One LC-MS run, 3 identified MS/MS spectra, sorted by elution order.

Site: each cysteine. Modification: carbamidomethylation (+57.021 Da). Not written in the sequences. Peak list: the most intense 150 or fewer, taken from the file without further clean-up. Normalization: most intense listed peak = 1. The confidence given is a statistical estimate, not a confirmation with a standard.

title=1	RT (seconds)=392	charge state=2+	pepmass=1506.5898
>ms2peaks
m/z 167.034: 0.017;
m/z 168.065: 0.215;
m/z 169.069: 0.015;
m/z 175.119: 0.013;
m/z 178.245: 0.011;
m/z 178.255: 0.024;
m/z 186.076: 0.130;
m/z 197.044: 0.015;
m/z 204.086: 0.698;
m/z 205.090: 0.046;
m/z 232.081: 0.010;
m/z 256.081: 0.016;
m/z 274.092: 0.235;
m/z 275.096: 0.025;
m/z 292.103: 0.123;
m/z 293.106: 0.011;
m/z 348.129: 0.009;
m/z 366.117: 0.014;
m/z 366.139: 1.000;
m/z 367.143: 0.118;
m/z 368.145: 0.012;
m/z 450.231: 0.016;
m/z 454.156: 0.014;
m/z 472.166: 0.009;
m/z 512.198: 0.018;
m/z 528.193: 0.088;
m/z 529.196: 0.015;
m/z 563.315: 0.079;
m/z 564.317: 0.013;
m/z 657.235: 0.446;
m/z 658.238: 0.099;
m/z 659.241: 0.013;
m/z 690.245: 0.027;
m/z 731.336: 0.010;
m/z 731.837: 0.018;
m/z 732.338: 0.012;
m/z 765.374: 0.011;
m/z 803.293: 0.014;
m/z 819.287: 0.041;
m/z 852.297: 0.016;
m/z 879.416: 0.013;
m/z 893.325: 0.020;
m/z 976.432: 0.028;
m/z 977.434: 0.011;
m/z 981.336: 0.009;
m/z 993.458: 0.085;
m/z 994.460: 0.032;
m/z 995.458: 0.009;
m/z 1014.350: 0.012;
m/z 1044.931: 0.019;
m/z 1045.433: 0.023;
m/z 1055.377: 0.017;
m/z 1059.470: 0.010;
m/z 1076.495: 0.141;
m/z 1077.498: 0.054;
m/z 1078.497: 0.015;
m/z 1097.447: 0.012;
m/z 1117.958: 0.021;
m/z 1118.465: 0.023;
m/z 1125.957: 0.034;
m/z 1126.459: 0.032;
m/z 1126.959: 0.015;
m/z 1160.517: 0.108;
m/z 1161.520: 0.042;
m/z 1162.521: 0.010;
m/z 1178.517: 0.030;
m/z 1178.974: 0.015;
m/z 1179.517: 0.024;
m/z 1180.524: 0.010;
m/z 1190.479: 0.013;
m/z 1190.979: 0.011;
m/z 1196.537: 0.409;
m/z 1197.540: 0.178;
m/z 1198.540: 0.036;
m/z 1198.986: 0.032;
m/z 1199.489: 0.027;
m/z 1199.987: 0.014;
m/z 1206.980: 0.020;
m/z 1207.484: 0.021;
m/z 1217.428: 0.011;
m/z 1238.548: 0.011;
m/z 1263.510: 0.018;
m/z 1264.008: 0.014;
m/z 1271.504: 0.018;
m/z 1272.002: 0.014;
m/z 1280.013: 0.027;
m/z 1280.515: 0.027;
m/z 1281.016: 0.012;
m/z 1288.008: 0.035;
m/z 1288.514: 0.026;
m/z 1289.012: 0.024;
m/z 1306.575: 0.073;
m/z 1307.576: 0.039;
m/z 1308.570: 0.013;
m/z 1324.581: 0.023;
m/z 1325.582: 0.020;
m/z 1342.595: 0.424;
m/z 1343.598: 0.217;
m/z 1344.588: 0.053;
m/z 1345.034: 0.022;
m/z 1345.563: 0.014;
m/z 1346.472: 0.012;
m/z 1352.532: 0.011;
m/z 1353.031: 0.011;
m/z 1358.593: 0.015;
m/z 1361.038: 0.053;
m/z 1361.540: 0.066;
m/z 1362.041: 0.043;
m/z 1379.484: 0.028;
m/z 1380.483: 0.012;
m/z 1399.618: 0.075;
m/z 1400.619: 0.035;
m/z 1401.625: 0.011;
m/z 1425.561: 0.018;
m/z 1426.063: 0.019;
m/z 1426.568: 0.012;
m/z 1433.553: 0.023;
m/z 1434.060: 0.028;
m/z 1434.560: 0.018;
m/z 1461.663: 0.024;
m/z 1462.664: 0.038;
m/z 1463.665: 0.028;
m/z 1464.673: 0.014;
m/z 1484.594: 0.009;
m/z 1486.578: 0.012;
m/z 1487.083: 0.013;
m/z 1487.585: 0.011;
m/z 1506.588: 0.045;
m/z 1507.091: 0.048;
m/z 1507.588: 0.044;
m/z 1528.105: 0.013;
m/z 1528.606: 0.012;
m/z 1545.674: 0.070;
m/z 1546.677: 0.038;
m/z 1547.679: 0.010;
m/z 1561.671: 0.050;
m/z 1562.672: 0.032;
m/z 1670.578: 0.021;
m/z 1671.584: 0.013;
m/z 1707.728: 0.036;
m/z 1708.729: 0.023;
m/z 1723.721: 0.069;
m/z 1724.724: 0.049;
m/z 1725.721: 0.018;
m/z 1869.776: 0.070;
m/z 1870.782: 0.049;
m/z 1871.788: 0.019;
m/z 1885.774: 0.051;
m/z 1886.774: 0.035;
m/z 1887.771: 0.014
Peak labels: 168.065 (oxonium HexNAc-2H2O), 169.069 (oxonium HexNAc-2H2O isotope), 175.119 (y1+), 186.076 (oxonium HexNAc-H2O), 204.086 (oxonium HexNAc), 205.090 (oxonium HexNAc isotope), 274.092 (oxonium NeuAc-H2O), 275.096 (oxonium NeuAc-H2O isotope), 292.103 (oxonium NeuAc), 293.106 (oxonium NeuAc isotope), 366.139 (oxonium HexHexNAc), 367.143 (oxonium HexHexNAc isotope), 368.145 (oxonium HexHexNAc 2nd isotope), 450.231 (y4+), 512.198 (oxonium HexHexNAcFuc), 528.193 (oxonium Hex2HexNAc), 529.196 (oxonium Hex2HexNAc isotope), 563.315 (y5+), 564.317 (y5+ isotope), 657.235 (oxonium HexHexNAcNeuAc), 658.238 (oxonium HexHexNAcNeuAc isotope), 659.241 (oxonium HexHexNAcNeuAc 2nd isotope), 765.374 (y7+), 879.416 (y8+), 993.458 (Y0+), 994.460 (Y0+ isotope), 995.458 (Y0+ 2nd isotope), 1196.537 (Y1+), 1197.540 (Y1+ isotope), 1198.540 (Y1+ 2nd isotope), 1342.595 (Y1+Fuc+), 1343.598 (Y1+Fuc+ isotope), 1399.618 (Y2+), 1400.619 (Y2+ isotope), 1401.625 (Y2+ 2nd isotope), 1506.588 (precursor++), 1507.091 (precursor++ isotope), 1507.588 (precursor++ 2nd isotope), 1545.674 (Y2+Fuc+), 1546.677 (Y2+Fuc+ isotope), 1547.679 (Y2+Fuc+ 2nd isotope), 1561.671 (Y3+), 1562.672 (Y3+ isotope), 1723.721 (Y4+), 1724.724 (Y4+ isotope), 1725.721 (Y4+ 2nd isotope), 1885.774 (Y5+), 1886.774 (Y5+ isotope), 1887.771 (Y5+ 2nd isotope)
Top hit: N(+2018.71)NSDISSTR
Conf.: 0.90
Elemental formula: C114H190N18O75; Theoretical neutral mass: 3011.1607 Da; Backbone bonds with an ion: 5 of 8; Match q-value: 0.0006; Precursor neutral mass: 3011.165 Da

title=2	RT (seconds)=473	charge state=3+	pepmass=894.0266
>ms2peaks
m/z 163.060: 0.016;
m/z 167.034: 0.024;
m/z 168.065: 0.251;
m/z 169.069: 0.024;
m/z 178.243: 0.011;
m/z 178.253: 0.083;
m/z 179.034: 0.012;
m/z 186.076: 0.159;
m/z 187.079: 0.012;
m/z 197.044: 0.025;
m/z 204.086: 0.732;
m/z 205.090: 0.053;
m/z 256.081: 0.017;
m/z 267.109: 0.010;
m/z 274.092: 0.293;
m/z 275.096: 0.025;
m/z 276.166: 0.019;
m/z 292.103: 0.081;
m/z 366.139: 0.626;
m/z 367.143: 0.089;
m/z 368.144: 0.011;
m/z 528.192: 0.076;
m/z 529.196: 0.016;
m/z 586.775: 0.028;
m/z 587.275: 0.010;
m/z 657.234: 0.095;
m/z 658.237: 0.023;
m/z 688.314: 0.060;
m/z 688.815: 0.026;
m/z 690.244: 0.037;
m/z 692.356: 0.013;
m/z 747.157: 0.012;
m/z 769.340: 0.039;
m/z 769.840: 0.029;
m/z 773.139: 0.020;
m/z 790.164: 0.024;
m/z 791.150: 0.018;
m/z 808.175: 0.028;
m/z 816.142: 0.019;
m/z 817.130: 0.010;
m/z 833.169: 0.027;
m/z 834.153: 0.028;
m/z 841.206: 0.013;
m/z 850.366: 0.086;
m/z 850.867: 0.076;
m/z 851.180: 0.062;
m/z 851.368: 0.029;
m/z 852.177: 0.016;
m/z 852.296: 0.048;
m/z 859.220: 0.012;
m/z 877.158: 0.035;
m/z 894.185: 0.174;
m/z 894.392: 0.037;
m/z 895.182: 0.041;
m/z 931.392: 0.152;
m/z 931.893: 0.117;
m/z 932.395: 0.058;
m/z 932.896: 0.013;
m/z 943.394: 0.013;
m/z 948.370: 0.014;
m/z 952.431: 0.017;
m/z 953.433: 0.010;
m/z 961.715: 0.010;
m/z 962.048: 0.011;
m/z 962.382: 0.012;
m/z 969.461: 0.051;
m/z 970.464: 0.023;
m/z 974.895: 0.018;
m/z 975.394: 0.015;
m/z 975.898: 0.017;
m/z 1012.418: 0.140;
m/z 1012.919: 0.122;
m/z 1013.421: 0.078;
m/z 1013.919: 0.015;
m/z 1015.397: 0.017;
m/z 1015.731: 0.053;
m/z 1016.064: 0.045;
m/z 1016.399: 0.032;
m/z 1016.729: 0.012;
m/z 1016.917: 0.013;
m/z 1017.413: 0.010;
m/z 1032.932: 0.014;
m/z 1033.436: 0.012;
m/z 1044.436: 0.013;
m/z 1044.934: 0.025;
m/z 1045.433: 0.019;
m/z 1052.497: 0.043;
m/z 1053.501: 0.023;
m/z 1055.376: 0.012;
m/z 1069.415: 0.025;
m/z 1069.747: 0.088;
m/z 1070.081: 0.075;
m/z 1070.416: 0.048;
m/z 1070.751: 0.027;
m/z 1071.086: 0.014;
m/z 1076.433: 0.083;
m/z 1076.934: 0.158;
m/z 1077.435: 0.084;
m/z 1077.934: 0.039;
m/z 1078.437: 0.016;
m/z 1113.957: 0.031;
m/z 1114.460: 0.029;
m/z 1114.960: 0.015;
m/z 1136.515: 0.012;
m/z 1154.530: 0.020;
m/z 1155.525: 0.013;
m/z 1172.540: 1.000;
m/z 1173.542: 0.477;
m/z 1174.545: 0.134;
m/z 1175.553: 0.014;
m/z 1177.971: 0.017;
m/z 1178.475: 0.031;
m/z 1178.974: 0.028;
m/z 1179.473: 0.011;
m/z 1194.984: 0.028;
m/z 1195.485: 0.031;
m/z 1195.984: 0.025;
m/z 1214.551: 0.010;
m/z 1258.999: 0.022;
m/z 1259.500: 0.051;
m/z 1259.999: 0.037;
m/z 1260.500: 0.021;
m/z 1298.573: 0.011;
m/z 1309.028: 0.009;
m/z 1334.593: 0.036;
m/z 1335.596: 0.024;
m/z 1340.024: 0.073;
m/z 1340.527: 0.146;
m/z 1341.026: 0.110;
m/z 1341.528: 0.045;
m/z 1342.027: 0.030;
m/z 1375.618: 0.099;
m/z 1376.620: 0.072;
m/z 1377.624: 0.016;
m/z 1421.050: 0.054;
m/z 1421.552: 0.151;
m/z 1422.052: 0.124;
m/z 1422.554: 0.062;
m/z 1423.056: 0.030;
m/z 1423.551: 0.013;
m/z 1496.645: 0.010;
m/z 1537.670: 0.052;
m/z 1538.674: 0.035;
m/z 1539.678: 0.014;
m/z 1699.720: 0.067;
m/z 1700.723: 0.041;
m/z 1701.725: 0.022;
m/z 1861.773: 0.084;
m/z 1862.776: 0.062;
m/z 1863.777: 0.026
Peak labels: 168.065 (oxonium HexNAc-2H2O), 169.069 (oxonium HexNAc-2H2O isotope), 186.076 (oxonium HexNAc-H2O), 187.079 (oxonium HexNAc-H2O isotope), 204.086 (oxonium HexNAc), 205.090 (oxonium HexNAc isotope), 267.109 (b2+), 366.139 (oxonium HexHexNAc), 367.143 (oxonium HexHexNAc isotope), 368.144 (oxonium HexHexNAc 2nd isotope), 528.192 (oxonium Hex2HexNAc), 529.196 (oxonium Hex2HexNAc isotope), 850.366 (b7+), 851.368 (b7+ isotope), 974.895 (Y0++), 975.394 (Y0++ isotope), 975.898 (Y0++ 2nd isotope), 1076.433 (Y1++), 1076.934 (Y1++ isotope), 1077.435 (Y1++ 2nd isotope), 1077.934 (Y1++ 3rd isotope), 1177.971 (Y2++), 1178.475 (Y2++ isotope), 1178.974 (Y2++ 2nd isotope), 1179.473 (Y2++ 3rd isotope), 1258.999 (Y3++), 1259.500 (Y3++ isotope), 1259.999 (Y3++ 2nd isotope), 1260.500 (Y3++ 3rd isotope), 1340.024 (Y4++), 1340.527 (Y4++ isotope), 1341.026 (Y4++ 2nd isotope), 1341.528 (Y4++ 3rd isotope), 1496.645 (y12+)
Top hit: HEEGHM(+15.99)LNCTCFGQGR plus an N-glycan near 730 Da; its composition is open, taking the precursor as the M+1 isotope peak
Conf.: 0.90
Precursor neutral mass: 2679.058 Da

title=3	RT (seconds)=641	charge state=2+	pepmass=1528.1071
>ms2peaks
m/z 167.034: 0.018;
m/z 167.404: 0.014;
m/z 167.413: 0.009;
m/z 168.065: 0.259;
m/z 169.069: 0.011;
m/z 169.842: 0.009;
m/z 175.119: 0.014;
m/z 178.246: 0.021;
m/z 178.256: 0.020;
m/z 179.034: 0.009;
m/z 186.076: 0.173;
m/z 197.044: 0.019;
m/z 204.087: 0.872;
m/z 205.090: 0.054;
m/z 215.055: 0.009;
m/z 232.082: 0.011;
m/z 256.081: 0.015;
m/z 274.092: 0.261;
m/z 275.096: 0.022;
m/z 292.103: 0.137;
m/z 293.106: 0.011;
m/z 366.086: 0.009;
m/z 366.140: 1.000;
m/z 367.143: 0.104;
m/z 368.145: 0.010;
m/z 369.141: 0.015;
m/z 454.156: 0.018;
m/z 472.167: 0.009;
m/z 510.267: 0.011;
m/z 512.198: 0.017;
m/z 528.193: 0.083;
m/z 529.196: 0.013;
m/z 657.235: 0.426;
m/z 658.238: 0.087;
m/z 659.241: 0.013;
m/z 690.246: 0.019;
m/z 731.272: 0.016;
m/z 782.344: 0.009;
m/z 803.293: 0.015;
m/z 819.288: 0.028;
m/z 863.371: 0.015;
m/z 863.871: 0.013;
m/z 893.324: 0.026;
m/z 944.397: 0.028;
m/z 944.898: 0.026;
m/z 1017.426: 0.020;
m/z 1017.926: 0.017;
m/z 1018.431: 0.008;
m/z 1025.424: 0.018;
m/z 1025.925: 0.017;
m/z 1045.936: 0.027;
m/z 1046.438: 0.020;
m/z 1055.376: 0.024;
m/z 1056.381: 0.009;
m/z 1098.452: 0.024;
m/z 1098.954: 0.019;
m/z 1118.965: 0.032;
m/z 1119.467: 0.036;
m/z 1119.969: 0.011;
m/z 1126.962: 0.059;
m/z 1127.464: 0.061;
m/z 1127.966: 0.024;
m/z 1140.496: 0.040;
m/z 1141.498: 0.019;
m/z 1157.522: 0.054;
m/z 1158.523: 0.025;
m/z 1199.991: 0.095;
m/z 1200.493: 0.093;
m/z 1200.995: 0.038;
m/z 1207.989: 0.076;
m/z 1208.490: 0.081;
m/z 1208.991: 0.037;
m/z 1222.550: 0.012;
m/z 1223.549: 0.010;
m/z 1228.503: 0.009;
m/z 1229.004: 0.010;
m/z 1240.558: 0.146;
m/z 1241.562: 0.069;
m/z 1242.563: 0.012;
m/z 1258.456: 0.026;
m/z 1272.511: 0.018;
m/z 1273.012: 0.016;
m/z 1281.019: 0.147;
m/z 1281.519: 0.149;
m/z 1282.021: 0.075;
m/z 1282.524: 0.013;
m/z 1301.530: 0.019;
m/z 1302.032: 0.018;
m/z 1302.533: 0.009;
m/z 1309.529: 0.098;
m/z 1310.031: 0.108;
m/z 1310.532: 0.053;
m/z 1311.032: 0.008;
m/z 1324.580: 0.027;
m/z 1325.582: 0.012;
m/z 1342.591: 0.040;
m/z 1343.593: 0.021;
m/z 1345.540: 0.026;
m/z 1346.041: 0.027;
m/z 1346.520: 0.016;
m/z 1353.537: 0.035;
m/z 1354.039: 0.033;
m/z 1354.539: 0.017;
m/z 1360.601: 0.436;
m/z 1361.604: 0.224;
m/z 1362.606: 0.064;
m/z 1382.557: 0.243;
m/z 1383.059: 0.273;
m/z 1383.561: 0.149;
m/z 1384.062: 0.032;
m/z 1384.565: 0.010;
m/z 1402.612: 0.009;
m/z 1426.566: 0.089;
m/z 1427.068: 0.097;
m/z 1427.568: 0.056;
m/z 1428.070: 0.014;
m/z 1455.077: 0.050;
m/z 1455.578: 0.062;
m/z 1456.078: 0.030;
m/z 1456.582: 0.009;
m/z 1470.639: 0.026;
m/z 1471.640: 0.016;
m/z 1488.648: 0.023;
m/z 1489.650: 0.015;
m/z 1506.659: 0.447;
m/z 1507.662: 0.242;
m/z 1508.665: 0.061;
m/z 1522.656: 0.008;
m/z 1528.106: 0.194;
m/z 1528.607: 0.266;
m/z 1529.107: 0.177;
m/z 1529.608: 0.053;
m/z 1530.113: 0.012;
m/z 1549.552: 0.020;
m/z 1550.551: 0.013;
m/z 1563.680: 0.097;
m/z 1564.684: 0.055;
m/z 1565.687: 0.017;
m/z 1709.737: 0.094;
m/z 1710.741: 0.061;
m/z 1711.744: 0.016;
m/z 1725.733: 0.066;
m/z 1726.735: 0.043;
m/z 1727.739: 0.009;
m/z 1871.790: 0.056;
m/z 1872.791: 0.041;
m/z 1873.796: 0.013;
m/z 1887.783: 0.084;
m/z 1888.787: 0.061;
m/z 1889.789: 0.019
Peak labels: 168.065 (oxonium HexNAc-2H2O), 169.069 (oxonium HexNAc-2H2O isotope), 175.119 (y1+), 186.076 (oxonium HexNAc-H2O), 204.087 (oxonium HexNAc), 205.090 (oxonium HexNAc isotope), 274.092 (oxonium NeuAc-H2O), 275.096 (oxonium NeuAc-H2O isotope), 292.103 (oxonium NeuAc), 293.106 (oxonium NeuAc isotope), 366.140 (oxonium HexHexNAc), 367.143 (oxonium HexHexNAc isotope), 368.145 (oxonium HexHexNAc 2nd isotope), 369.141 (b3-H2O+), 510.267 (y4+), 512.198 (oxonium HexHexNAcFuc), 528.193 (oxonium Hex2HexNAc), 529.196 (oxonium Hex2HexNAc isotope), 657.235 (oxonium HexHexNAcNeuAc), 658.238 (oxonium HexHexNAcNeuAc isotope), 659.241 (oxonium HexHexNAcNeuAc 2nd isotope), 863.371 (Y3++), 863.871 (Y3++ isotope), 944.397 (Y4++), 944.898 (Y4++ isotope), 1025.424 (Y5++), 1025.925 (Y5++ isotope), 1157.522 (Y0+), 1158.523 (Y0+ isotope), 1360.601 (Y1+), 1361.604 (Y1+ isotope), 1362.606 (Y1+ 2nd isotope), 1506.659 (Y1+Fuc+), 1507.662 (Y1+Fuc+ isotope), 1508.665 (Y1+Fuc+ 2nd isotope), 1528.106 (precursor++), 1528.607 (precursor++ isotope), 1529.107 (precursor++ 2nd isotope), 1529.608 (precursor++ 3rd isotope), 1563.680 (Y2+), 1564.684 (Y2+ isotope), 1565.687 (Y2+ 2nd isotope), 1709.737 (Y2+Fuc+), 1710.741 (Y2+Fuc+ isotope), 1711.744 (Y2+Fuc+ 2nd isotope), 1725.733 (Y3+), 1726.735 (Y3+ isotope), 1727.739 (Y3+ 2nd isotope), 1887.783 (Y4+), 1888.787 (Y4+ isotope), 1889.789 (Y4+ 2nd isotope)
Top hit: EEQFN(+1897.68)STFR
Conf.: 0.90
Elemental formula: C123H191N19O70; Theoretical neutral mass: 3054.1970 Da; Backbone bonds with an ion: 2 of 8; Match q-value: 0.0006; Precursor neutral mass: 3054.200 Da

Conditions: Sample source (organism): Homo sapiens. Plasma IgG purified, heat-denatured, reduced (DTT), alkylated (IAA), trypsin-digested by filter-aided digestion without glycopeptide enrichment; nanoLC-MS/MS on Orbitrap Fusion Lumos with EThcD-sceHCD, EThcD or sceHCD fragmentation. Experimental condition: material: blood plasma IgG; clinical group: healthy control. Protease for the digest: trypsin. These are HCD spectra acquired on Orbitrap Fusion Lumos.